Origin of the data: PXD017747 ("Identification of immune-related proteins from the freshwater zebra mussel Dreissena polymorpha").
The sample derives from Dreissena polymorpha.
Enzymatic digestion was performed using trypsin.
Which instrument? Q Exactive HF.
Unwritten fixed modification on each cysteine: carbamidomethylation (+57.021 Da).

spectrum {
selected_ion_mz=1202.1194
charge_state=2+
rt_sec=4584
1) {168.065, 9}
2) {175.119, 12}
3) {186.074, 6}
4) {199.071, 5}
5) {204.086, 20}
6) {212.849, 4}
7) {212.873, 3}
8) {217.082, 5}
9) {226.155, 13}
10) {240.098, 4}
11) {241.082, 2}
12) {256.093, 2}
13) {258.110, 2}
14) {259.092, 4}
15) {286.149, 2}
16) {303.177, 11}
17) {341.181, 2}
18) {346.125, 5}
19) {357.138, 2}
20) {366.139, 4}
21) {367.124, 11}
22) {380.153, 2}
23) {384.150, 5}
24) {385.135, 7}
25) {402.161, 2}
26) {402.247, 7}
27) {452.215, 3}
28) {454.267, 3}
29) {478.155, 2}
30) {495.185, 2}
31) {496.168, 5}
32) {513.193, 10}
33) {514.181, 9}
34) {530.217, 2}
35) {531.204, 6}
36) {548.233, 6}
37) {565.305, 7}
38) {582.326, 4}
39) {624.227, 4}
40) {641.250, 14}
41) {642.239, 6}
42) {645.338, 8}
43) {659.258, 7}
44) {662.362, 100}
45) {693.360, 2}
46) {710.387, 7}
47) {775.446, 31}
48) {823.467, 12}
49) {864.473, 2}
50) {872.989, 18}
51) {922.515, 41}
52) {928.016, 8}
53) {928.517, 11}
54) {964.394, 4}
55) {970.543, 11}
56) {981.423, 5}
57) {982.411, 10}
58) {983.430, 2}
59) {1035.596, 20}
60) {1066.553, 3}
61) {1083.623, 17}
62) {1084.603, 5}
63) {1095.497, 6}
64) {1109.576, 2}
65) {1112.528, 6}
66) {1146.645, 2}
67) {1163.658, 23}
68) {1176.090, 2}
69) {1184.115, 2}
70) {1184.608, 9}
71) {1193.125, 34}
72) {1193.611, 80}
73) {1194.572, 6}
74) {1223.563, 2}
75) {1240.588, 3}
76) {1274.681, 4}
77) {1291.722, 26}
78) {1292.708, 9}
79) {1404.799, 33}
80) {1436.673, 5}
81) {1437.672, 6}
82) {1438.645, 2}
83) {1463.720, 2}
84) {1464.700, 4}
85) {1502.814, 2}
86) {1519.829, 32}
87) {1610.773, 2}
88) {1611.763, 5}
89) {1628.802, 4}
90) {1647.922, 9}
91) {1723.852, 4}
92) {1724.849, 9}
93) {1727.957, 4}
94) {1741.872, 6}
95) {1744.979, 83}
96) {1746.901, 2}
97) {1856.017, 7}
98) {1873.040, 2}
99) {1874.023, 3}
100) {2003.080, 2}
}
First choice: QGSEEQPKDLQQIFLPYVQR [high]
Elemental formula: C107H167N29O34
Intensity explained: 81%
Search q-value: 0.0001
Protein's organism: Dreissena polymorpha
Order not shown by the fragments: Q1-G2, S3-E4
Fragment matches: 175.119 (y1); 303.177 (y2); 402.247 (y3); 565.305 (y4); 662.362 (y5); 775.446 (y6); 922.515 (y7); 1035.596 (y8); 1163.658 (y9); 1291.722 (y10); 1404.799 (y11); 1519.829 (y12); 1647.922 (y13); 1744.979 (y14); 872.989 (y14++); 1873.040 (y15); 1109.576 (y18++); 402.161 (b4); 531.204 (b5); 659.258 (b6); 1112.528 (b10); 1240.588 (b11); 1628.802 (b14); 1741.872 (b15); 286.149 (y2-NH3); 645.338 (y5-NH3); 1146.645 (y9-NH3); 1274.681 (y10-NH3); 1502.814 (y12-NH3); 1727.957 (y14-NH3); 864.473 (y14-NH3++); 1856.017 (y15-NH3); 928.016 (y15-H2O++); 928.517 (y15-NH3++); 256.093 (b3-NH3); 384.150 (b4-H2O); 385.135 (b4-NH3); 513.193 (b5-H2O); 514.181 (b5-NH3); 641.250 (b6-H2O); 642.239 (b6-NH3); 981.423 (b9-H2O); 982.411 (b9-NH3); 1095.497 (b10-NH3); 1223.563 (b11-NH3); 1463.720 (b13-H2O); 1464.700 (b13-NH3); 1610.773 (b14-H2O); 1611.763 (b14-NH3); 1723.852 (b15-H2O); 1724.849 (b15-NH3); 1193.125 (precursor-H2O++); 1193.611 (precursor-NH3++); 199.071 (internal-SE-H2O); 217.082 (internal-SE); 226.155 (internal-PK); 240.098 (internal-EQ-H2O); 241.082 (internal-EE-H2O); 258.110 (internal-EQ); 259.092 (internal-EE); 341.181 (internal-PKD); 346.125 (internal-SEE); 454.267 (internal-PKDL); 582.326 (internal-PKDLQ); 710.387 (internal-PKDLQQ)